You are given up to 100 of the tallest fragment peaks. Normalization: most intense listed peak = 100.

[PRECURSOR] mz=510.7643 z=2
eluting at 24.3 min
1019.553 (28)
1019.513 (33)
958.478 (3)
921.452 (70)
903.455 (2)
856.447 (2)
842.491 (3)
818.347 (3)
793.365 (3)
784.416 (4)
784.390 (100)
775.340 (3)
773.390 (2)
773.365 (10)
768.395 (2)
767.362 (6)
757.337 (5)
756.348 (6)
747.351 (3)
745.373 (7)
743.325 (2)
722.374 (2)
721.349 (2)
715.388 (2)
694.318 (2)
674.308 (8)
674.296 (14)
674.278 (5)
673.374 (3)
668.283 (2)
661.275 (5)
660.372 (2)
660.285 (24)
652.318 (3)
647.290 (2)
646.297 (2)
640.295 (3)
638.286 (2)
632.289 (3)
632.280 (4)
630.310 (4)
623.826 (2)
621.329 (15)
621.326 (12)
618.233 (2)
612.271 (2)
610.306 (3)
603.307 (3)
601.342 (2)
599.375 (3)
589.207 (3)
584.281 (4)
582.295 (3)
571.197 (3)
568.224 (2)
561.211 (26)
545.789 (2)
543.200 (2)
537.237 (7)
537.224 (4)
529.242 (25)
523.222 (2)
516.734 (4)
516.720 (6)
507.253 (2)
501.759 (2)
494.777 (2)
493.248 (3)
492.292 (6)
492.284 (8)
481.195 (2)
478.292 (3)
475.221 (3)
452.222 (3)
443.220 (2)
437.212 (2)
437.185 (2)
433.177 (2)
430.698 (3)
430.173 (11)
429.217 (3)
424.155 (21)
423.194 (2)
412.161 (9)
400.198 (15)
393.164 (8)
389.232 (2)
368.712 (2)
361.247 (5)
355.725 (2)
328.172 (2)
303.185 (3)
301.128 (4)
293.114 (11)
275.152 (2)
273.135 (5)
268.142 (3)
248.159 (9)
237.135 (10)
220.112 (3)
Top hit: VHYEMITK
Chance of being right: 99%
Formula: C46H73N11O13S
Theoretical neutral mass: 1019.5110 Da
Bond coverage: 6 of 7
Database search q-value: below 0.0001
Protein match: Thioredoxin reductase (trxB, A0A3M7TGU9)
Position in protein: 79-86
Measured neutral mass: 1019.514 Da
Order taken from the database: T7-K8
Assigned peaks:
y2: 248.159
y3: 361.247
y4: 492.284
y5: 621.326
y6: 784.390
y7: 921.452
b2: 237.135
b3: 400.198
b4: 529.242
b5: 660.285
b6: 773.365
y6-NH3: 767.362
y7-H2O 2+: 452.222
a5: 632.289
a6: 745.373
precursor-H2O 2+: 501.759
HY-CO internal: 273.135
YE internal: 293.114
HY internal: 301.128
HYE-H2O internal: 412.161
YEM internal: 424.155
HYE internal: 430.173
EMIT internal: 475.221
YEMI internal: 537.237
HYEM internal: 561.211

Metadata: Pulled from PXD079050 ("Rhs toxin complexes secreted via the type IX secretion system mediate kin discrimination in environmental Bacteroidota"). The sample was prepared from Chryseobacterium nematophagum. Recorded for this sample: material: culture supernatant (secreted proteins); time: overnight culture; extract: TCA precipitation. Enzymatic digestion was performed using trypsin. Recorded on timsTOF HT.